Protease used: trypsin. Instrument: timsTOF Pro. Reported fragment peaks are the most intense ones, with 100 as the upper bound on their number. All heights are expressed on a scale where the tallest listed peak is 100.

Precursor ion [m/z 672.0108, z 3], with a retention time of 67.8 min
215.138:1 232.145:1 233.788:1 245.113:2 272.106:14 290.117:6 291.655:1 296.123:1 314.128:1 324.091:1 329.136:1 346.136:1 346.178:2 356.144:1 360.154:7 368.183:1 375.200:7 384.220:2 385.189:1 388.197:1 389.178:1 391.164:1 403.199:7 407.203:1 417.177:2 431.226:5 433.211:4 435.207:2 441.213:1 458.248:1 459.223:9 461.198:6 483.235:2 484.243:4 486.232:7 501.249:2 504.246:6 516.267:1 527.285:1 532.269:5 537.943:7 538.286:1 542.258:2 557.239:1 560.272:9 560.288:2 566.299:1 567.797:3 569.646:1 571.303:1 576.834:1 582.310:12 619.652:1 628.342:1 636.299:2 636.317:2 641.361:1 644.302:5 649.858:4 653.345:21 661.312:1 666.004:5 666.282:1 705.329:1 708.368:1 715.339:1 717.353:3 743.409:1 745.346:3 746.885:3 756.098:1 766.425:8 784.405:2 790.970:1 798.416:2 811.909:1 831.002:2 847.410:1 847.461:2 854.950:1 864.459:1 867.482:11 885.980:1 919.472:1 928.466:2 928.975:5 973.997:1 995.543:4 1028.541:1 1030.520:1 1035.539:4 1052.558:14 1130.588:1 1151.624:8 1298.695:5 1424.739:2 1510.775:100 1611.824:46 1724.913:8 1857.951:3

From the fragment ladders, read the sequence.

The neutral mass is 2013.011 Da for the 3+ precursor at m/z 672.0108.

y ladder, starting at 19.018 for water plus a proton, read from the C-terminus:
y2 232.145: +213.127 = maybe G + R, or N + V; order not shown
y3 346.178: +114.033 = N
y4 483.235: +137.057 = H
y5 582.310: +99.075 = V
y6 653.345: +71.035 = A
y7 766.425: +113.080 = L/I
y8 867.482: +101.057 = T
y9 995.543: +128.061 = Q
y10 1052.558: +57.015 = G
y11 1151.624: +99.066 = V
y12 1298.695: +147.071 = F
y14 1510.775: +212.080 = maybe D + P; order not shown
y15 1611.824: +101.049 = T
y16 1724.913: +113.089 = L/I
Between the last y ion and the whole peptide (MH+): 289.10 = unidentified residues

b series, read from the N-terminus, starting from a proton (1.007):
b ion 290.117: +289.110 = unidentified residues
b ion 403.199: +113.082 = L/I
b ion 504.246: +101.047 = T

Result: <gap 289.110>LT<gap 212.080>FVGQTLAVHN<gap 213.127>, incomplete where a mass is shown. L stands for leucine or isoleucine, which have the same mass.

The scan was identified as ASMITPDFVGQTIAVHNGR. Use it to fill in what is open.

- ASM: calculated 289.110, observed 289.110
- PD: calculated 212.080, observed 212.080
- GR: calculated 213.123, observed 213.127
Total: 2013.010 Da calculated, 2013.011 Da from the precursor.

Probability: 99%
Fragment matches: {"1510.775": "y(14)", "1611.824": "y(15)", "653.345": "y(6)", "272.106": "b(3)-H2O", "1052.558": "y(10)", "582.310": "y(5)", "867.482": "y(8)", "459.223": "internal-PDFV", "766.425": "y(7)", "1724.913": "y(16)", "1151.624": "y(11)", "375.200": "y(7)-NH3++", "403.199": "b(4)", "360.154": "internal-PDF", "486.232": "b(5)-H2O", "290.117": "b(3)", "504.246": "b(5)", "666.004": "parent-H2O+++", "1298.695": "y(12)", "644.302": "internal-PDFVGQ", "995.543": "y(9)", "433.211": "internal-SMIT", "1035.539": "y(10)-NH3", "649.858": "y(12)++", "746.885": "y(14)-H2O++", "567.797": "y(11)-NH3++", "928.466": "y(17)++", "636.317": "y(6)-NH3", "346.178": "y(3)", "483.235": "y(4)", "919.472": "y(17)-H2O++", "385.189": "b(4)-H2O", "291.655": "y(5)++", "232.145": "y(2)", "215.138": "internal-IT"}